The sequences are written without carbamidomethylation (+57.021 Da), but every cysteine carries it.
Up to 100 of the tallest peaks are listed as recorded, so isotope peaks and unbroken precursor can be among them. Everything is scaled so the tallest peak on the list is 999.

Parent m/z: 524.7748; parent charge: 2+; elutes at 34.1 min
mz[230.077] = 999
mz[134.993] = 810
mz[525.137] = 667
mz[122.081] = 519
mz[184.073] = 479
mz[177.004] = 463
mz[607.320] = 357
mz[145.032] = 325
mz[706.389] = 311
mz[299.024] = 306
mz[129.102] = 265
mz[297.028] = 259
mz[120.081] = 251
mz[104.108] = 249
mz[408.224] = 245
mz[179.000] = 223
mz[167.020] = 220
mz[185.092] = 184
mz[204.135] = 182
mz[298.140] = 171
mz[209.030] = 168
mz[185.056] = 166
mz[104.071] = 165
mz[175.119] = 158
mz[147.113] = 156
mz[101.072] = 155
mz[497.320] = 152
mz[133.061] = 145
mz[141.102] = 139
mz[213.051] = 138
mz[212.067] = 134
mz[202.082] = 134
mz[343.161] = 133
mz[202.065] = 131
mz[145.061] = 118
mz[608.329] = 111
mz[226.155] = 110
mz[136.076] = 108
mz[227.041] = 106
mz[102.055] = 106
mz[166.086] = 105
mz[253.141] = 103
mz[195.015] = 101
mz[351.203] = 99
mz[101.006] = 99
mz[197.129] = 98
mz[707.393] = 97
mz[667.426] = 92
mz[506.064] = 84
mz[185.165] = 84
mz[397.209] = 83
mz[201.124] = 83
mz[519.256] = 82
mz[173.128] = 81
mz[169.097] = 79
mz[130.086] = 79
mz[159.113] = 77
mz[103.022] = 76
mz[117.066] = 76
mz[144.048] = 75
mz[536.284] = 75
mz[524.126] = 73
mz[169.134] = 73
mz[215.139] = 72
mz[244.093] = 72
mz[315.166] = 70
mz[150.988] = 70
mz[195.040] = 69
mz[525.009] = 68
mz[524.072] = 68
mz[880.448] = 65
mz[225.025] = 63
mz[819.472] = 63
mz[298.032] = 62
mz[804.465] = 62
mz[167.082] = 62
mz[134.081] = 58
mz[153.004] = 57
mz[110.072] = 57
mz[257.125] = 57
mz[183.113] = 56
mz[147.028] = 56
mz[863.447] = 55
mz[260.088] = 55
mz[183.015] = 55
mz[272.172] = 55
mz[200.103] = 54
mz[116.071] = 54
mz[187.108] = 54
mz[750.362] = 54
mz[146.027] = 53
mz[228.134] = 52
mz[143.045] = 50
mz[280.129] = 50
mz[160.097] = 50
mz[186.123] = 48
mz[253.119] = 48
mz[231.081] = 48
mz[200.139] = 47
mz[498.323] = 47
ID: DNIVAQGFGK (99%)
Modifications: none
Molecular formula: C46H73N13O15
Intensity explained: 30%
Order not fixed by the main ion series: D1-N2
Interpreted peaks:
147.113: y1 +K
204.135: y2 +G
351.203: y3 +F
408.224: y4 +G
536.284: y5 +Q
607.320: y6 +A
706.389: y7 +V
819.472: y8 +I
230.077: b2 +DN
343.161: b3 +I
129.102: y1-H2O
130.086: y1-NH3
186.123: y2-H2O
187.108: y2-NH3
519.256: y5-NH3
212.067: b2-H2O
213.051: b2-NH3
202.082: a2
315.166: a3
257.125: internal AQG
101.072: immonium Q
120.081: immonium F
231.081: b2 isotope
608.329: y6 isotope
707.393: y7 isotope

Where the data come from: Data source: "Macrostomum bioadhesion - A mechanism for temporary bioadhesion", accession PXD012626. The specimen is from Macrostomum lignano. Conditions of this sample: strain: DV1. The protein sample was treated with trypsin for digestion. Measured on Q Exactive (HCD).